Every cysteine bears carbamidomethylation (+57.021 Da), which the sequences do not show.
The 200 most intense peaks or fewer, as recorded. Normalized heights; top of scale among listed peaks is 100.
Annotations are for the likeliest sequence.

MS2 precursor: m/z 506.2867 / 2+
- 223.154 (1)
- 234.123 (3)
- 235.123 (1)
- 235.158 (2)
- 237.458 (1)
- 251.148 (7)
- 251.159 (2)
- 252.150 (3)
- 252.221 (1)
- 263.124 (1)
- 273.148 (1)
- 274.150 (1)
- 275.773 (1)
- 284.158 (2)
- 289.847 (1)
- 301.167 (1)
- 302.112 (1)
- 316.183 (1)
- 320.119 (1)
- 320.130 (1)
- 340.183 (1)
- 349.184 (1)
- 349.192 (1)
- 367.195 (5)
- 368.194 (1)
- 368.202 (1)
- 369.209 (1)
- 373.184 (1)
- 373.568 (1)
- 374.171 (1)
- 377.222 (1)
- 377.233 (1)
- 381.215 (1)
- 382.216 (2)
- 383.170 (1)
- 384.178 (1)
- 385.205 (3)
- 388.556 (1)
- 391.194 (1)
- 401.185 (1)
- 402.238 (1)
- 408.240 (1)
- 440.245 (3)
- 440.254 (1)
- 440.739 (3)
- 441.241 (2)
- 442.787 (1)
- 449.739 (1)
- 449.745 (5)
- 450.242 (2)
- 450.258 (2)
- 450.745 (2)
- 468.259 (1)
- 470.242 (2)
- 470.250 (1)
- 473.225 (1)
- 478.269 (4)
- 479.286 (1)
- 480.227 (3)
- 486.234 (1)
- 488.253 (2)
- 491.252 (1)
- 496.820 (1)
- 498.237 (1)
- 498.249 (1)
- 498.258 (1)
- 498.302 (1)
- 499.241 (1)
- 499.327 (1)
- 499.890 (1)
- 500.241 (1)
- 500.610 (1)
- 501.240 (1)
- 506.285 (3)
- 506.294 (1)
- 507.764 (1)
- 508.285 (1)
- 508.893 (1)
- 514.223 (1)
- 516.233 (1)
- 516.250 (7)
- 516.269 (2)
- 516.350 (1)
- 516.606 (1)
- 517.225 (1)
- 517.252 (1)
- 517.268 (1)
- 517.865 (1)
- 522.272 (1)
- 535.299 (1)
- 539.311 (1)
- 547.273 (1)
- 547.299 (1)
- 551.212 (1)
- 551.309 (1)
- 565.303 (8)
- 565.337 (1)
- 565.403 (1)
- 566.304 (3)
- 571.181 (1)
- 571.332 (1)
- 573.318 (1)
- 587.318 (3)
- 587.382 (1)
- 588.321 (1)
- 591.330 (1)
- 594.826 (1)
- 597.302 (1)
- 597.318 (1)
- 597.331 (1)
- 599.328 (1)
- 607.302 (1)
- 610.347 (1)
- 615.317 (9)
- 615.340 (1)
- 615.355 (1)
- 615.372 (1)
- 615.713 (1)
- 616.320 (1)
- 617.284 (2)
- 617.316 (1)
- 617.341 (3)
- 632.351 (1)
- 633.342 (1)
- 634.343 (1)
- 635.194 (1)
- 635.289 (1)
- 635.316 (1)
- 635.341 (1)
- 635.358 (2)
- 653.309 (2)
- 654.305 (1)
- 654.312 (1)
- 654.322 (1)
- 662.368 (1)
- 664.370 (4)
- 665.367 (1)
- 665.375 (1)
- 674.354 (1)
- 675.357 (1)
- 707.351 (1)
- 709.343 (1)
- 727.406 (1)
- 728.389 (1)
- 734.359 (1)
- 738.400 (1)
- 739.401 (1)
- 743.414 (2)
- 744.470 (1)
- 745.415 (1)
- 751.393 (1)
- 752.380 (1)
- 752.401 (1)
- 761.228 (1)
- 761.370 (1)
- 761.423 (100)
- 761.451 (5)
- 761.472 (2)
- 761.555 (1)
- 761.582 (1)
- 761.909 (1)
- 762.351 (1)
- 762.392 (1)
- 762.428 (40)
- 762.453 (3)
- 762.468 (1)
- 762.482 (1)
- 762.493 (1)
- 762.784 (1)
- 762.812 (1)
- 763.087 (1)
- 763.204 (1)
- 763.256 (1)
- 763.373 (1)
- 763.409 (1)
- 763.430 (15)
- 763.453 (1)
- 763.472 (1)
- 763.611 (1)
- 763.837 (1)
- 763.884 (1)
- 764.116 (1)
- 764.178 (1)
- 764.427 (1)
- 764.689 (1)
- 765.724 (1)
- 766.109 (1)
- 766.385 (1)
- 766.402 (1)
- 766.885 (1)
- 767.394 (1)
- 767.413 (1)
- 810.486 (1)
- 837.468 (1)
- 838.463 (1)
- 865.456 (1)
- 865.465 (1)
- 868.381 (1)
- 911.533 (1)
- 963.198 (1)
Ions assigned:
y3: 377.222
y4: 478.269
y5: 565.303
y6: 664.370
y7: 761.423
y7(2+): 381.215
y8(2+): 449.745
b2: 251.148
b7: 766.385
b8: 865.456
y5-18(2+): 274.150
y7-18: 743.414
y8-18(2+): 440.739
b6-18: 617.341
a2: 223.154
a7: 738.400
a8: 837.468
parent(2+): 506.285
int(PVS): 284.158
int(STM): 320.130
int(PVST): 385.205
int(PVSTM): 516.250
int(PVSTMV): 615.317
y8-18(2+)+i: 441.241
y5+i: 566.304
y6+i: 665.375
a7+i: 739.401
Rank 1: IHPVSTMVK
Certainty: secure, 99%
Molecular formula: C45H78N12O12S
Calculated monoisotopic mass: 1010.5583 Da
Intensity explained: 46%
Bonds covered: 8 of 8
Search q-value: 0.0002
From protein: L-lactate dehydrogenase B chain (LDHB, P07195)
Residues: 271-279
Protein's organism: Homo sapiens
Order not shown by the fragments: none

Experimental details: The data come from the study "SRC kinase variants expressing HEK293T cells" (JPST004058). Organism of origin: Homo sapiens. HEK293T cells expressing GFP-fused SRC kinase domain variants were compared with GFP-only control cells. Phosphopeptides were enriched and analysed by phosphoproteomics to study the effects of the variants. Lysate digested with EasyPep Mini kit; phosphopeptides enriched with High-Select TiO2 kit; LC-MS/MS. Experimental condition: strain: HEK293T; material: cell lysate; extract: TiO2 phosphopeptide enrichment. Protease for the digest: trypsin.